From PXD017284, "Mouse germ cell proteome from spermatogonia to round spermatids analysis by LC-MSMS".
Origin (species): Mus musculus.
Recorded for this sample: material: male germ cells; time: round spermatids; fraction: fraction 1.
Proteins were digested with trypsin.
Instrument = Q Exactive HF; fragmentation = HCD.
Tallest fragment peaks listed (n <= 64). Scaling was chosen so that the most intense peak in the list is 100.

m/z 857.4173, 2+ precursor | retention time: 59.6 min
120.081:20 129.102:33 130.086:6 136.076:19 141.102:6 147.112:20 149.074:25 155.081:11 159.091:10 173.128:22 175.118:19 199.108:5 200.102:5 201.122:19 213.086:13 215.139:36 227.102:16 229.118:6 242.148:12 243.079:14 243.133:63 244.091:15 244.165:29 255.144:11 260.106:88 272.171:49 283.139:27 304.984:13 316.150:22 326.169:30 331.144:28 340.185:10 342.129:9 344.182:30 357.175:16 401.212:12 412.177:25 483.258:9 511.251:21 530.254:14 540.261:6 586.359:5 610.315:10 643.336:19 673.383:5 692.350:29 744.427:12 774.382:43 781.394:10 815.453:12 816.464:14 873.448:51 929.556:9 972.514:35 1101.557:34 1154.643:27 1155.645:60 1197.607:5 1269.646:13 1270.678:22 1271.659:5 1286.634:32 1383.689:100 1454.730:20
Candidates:
1. MQAPGQEVVMLEEPR | high, 99%
Theoretical neutral mass: 1712.8226 Da | Share of listed intensity explained: 59% | Backbone bonds with an ion: 12 of 14 | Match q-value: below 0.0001 | From protein: CHD1 helical C-terminal domain containing protein 1 (Chct1, Q9D979) | Taxon: Mus musculus | Observed mass: 1712.820 Da
Annotation: 155.081 PG internal | 175.118 y1 | 199.108 EP-CO internal | 200.102 QA internal | 201.122 EV-CO internal | 215.139 LE-CO internal | 227.102 EP internal | 229.118 EV internal | 243.079 b2-NH3 | 243.133 LE internal | 255.144 y2-NH3 | 260.106 b2 | 272.171 y2 | 283.139 PGQ internal | 331.144 b3 | 357.175 QEV internal | 401.212 y3 | 511.251 PGQEV internal | 530.254 y4 | 610.315 PGQEVV internal | 643.336 y5 | 692.350 y12 2+ | 774.382 y6 | 873.448 y7 | 972.514 y8 | 1101.557 y9 | 1286.634 y11 | 1383.689 y12 | 1454.730 y13